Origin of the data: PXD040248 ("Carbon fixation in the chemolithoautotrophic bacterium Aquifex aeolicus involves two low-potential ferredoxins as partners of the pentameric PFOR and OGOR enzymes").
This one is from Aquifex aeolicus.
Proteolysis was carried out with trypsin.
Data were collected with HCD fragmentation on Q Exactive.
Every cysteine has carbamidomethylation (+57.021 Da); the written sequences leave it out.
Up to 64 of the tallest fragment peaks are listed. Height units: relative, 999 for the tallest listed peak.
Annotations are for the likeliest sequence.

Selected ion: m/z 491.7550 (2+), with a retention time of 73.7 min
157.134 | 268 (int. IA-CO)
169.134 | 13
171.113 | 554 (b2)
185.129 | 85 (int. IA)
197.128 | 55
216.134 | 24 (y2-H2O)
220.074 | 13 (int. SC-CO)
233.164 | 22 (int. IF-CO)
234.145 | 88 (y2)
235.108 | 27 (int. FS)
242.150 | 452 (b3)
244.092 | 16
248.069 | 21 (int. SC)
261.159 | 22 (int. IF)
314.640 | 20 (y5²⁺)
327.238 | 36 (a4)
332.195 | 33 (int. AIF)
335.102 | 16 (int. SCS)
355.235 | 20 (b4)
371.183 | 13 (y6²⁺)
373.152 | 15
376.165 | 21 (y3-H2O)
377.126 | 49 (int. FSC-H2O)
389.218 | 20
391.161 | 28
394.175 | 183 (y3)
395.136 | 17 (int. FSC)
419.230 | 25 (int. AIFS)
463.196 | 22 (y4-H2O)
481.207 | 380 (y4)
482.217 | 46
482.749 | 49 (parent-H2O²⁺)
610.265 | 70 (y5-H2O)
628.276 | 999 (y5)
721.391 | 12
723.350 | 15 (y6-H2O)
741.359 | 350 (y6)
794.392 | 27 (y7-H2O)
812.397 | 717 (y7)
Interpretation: GIAIFSCSK 0.99
Modified residues: only the fixed ones | Monoisotopic mass: 981.4954 Da | Error: +0.1 ppm | Share of listed intensity explained: 96% | Cleavages seen: 6 of 8 | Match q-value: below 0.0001 | From protein: Uncharacterized protein (aq_199, O66578) | Species: Aquifex aeolicus | Stretches of unproven order: G1-I2, S8-K9